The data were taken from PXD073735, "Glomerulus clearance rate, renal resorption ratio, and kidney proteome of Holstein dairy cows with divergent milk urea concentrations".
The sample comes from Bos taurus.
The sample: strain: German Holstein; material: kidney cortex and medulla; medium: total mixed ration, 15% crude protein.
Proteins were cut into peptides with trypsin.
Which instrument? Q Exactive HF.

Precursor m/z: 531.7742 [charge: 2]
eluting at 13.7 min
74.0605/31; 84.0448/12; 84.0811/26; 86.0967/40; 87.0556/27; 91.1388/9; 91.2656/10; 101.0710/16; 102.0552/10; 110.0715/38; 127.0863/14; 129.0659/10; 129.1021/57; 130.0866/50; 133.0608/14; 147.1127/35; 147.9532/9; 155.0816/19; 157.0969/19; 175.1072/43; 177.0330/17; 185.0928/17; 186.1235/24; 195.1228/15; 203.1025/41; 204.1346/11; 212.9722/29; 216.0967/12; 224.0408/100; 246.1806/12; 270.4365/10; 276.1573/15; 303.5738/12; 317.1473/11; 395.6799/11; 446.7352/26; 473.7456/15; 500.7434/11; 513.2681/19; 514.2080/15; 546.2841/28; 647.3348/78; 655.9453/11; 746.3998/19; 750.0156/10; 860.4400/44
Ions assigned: 147.1127 [y1]; 246.1806 [y2]; 546.2841 [y5]; 647.3348 [y6]; 746.3998 [y7]; 860.4400 [y8]; 203.1025 [b2]; 317.1473 [b3]; 129.1021 [y1-H2O]; 130.0866 [y1-NH3]; 185.0928 [b2-H2O]; 74.0605 [a1]; 175.1072 [a2]; 84.0448 [imm(Q-NH3)]; 84.0811 [imm(K-NH3)]; 87.0556 [imm(N)]; 101.0710 [imm(Q)]
Possible peptides:
  TTNVTGDQVK (99%)
Modified residues: none
Theoretical neutral mass: 1061.5353 Da
Mass error: -1.4 ppm
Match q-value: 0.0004
Neutral mass: 1061.534 Da